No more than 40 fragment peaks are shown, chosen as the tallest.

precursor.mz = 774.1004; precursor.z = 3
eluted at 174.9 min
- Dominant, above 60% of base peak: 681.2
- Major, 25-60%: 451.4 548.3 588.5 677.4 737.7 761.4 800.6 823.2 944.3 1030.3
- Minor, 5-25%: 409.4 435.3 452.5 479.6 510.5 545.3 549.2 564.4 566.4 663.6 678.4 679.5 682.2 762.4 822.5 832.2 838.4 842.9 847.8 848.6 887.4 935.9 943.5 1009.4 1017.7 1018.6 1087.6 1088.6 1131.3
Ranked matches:
* [+304.2071]-ELVLSELSQGLAVELMER (prob. 99%)
Mods: a TMTpro tag on the N-terminus | Calculated mass: 2319.2680 Da | Error: +4.9 ppm | Share of listed intensity explained: 42% | Cleavages seen: 9 of 17 | Residues whose order the peaks leave open: L2-V3, L4-Q9, A12-V13, E17-R18
What each peak is:
y3 435.3
y4 548.3
y4 13C 549.2
y5 677.4
y5 13C 678.4
b10(2+) 681.2
b11(2+) 737.7
b13(2+) 822.5
y15(2+) 838.4
b14(2+) or y16(2+) 887.4
b15(2+) or y8-17 943.5
y17(2+) 944.3
b16(2+) 1009.4
y9 1017.7

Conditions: Sample organism: Homo sapiens. The sample: strain: Ramos; material: cells. Peptides were generated by digestion with trypsin. Note that fragmentation was by CID. The fragment scans are low resolution (about ±0.5 m/z).